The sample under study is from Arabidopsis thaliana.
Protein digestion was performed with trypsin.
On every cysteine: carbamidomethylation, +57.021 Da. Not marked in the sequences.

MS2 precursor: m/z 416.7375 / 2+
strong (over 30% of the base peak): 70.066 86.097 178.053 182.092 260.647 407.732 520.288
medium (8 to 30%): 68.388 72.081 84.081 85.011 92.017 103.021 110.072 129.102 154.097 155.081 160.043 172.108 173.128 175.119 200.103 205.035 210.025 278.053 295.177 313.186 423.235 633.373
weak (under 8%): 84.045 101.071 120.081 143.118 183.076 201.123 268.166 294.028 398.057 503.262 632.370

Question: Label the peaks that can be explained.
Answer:
| m/z | ion |
|---|---|
| 175.119 | y1 +R |
| 423.235 | y3 +FT |
| 520.288 | y4 +P |
| 260.647 | y4++ |
| 633.373 | y5 +I |
| 200.103 | b2 +QA |
| 313.186 | b3 +I |
| 503.262 | y4-NH3 |
| 182.092 | b2-H2O |
| 183.076 | b2-NH3 |
| 295.177 | b3-H2O |
| 101.071 | a1 |
| 172.108 | a2 |
| 407.732 | precursor-H2O++ |
| 70.066 | P immonium |
| 84.045 | Q-NH3 immonium |
| 86.097 | L/I immonium |
| 120.081 | F immonium |

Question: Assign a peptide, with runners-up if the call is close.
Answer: QAIPFTR
Probability: 98%
Next best: none